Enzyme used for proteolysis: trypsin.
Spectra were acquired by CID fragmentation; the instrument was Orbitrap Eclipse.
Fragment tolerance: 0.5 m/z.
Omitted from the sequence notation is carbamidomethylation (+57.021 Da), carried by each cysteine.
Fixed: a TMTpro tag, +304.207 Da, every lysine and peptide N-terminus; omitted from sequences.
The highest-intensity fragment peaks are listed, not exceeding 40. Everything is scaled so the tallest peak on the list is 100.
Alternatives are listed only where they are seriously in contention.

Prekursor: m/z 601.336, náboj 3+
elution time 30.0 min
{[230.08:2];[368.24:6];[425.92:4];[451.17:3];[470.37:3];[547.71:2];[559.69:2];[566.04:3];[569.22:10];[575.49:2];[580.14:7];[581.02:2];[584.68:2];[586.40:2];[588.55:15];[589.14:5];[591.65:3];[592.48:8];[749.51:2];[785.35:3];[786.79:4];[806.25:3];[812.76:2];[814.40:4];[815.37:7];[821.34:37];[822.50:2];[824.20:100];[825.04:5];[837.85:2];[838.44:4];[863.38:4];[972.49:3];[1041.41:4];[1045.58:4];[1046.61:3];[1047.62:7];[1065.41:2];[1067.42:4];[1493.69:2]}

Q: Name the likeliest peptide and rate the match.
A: KSDNEATVSSR
ID confidence: 0.98

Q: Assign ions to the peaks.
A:
b(3)++	470.37
y(7)	749.51
b(10)++	814.40
b(2)	824.20
b(2) isotope	825.04
y(8)	863.38
y(10)	1065.41

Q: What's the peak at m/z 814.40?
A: At m/z 814.40: b(10)++, corresponding to the first 10 residues (KSDNEATVSS), charge 2+.